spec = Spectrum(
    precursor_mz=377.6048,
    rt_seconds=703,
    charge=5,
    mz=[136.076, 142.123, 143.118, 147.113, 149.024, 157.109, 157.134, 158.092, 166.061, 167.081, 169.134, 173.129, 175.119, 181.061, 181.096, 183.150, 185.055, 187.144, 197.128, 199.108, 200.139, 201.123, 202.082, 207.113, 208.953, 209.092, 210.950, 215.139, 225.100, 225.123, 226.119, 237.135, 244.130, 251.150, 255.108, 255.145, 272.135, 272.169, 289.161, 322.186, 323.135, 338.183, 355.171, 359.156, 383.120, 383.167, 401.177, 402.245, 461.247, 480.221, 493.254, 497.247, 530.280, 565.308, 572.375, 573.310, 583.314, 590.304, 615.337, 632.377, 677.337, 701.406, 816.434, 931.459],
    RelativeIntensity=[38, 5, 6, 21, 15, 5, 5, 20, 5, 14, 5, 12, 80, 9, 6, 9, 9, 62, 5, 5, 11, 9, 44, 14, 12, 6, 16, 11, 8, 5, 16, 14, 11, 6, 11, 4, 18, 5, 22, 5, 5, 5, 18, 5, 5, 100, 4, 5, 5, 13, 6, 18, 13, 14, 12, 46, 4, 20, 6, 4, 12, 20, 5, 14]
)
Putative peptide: EDRPITIKDDKGNLNR
Probability: 99%
Monoisotopic mass: 1882.9861 Da | Error: +0.8 ppm | Bond coverage: 9 of 15 | Observed mass: 1882.988 Da
Peak labels:
175.119: y1+
289.161: y2+
402.245: y3+
573.310: y5+
701.406: y6+
816.434: y7+
931.459: y8+
530.280: y9++
401.177: b3+
157.109: y1-H2O+
158.092: y1-NH3+
272.135: y2-NH3+
383.167: b3-H2O+
480.221: b4-H2O+
359.156: internal KDD

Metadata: Derived from Homo sapiens. Recorded for this sample: material: urinary exosomes. The proteins underwent trypsin digestion. Peptide fragmentation: HCD.